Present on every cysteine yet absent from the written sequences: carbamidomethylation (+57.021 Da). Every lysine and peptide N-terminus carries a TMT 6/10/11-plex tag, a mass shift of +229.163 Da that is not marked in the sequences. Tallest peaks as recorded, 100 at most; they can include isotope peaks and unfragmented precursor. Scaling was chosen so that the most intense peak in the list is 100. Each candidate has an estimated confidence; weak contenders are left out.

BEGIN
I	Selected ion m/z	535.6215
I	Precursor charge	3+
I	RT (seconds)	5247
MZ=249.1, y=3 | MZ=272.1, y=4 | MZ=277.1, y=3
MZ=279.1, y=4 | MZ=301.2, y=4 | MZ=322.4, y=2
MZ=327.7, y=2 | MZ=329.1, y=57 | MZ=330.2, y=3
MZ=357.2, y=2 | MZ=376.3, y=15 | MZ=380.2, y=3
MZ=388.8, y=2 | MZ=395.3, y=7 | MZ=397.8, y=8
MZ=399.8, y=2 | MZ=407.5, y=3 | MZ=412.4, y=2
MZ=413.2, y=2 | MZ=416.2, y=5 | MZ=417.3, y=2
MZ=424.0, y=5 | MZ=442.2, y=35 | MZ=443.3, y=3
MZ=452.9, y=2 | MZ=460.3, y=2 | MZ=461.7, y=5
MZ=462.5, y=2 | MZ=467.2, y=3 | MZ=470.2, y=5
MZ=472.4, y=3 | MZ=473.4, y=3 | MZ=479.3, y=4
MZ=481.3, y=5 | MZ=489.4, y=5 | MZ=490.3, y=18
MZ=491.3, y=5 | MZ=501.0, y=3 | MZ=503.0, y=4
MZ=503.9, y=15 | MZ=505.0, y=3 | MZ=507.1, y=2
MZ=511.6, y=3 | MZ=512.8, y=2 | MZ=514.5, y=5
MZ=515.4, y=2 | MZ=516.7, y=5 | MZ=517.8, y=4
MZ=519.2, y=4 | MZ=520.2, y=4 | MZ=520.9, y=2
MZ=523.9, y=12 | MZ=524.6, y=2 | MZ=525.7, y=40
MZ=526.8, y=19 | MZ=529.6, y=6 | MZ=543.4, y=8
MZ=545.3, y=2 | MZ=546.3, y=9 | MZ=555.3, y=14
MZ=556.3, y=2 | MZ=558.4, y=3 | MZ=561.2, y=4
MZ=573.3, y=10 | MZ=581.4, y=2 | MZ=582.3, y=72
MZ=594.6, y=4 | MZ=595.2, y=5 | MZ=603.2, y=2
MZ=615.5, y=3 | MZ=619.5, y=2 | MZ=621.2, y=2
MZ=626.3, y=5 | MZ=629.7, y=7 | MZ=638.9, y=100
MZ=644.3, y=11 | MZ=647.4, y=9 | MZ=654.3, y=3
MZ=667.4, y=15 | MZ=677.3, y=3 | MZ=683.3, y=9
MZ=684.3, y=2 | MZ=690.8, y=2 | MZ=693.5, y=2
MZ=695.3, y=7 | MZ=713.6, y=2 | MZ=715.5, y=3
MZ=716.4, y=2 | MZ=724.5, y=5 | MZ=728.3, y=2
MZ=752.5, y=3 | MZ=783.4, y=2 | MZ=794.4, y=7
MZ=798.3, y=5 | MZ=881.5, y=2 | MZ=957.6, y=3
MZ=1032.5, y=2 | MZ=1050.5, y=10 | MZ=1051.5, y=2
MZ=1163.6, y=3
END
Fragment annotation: -
Proposed peptide: none found
Precursor neutral mass: 1603.843 Da

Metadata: The sample analysed here came from Homo sapiens. The proteins had been digested by trypsin. Fragmentation: CID; instrument: Orbitrap Fusion Lumos. Low-resolution MS/MS; allow 0.5 m/z on fragment masses.